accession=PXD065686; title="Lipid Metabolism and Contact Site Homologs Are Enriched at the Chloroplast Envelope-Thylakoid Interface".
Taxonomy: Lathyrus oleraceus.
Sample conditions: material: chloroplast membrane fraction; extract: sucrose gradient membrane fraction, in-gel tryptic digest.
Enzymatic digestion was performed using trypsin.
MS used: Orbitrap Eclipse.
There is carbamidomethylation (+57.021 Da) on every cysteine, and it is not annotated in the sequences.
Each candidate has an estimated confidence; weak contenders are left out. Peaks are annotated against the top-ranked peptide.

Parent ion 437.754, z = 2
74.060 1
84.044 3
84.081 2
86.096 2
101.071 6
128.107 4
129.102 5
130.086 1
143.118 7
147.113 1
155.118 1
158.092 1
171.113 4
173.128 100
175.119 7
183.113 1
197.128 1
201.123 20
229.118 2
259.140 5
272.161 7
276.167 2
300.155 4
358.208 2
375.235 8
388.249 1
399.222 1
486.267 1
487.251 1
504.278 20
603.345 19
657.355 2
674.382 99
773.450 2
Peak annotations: y1 +R (175.119), y2 +T (276.167), y3 +V (375.235), y4 +E (504.278), y5 +V (603.345), y6 +A (674.382), y7 +V (773.450), b2 +TV (201.123), b3 +A (272.161), y1-NH3 (158.092), y2-NH3 (259.140), y3-NH3 (358.208), y4-H2O (486.267), y4-NH3 (487.251), y6-NH3 (657.355), b2-H2O (183.113), a1 (74.060), a2 (173.128), int. VA-CO (143.118), int. VA (171.113), int. VE (229.118), int. AVE (300.155), int. VAVE (399.222), immonium E-H2O (84.044)
Sequence: TVAVEVTR [secure, 99%]
Formula: C37H67N11O13
Calculated mass: 873.4920 Da
Matched intensity: 93%
Bonds covered: 7 of 7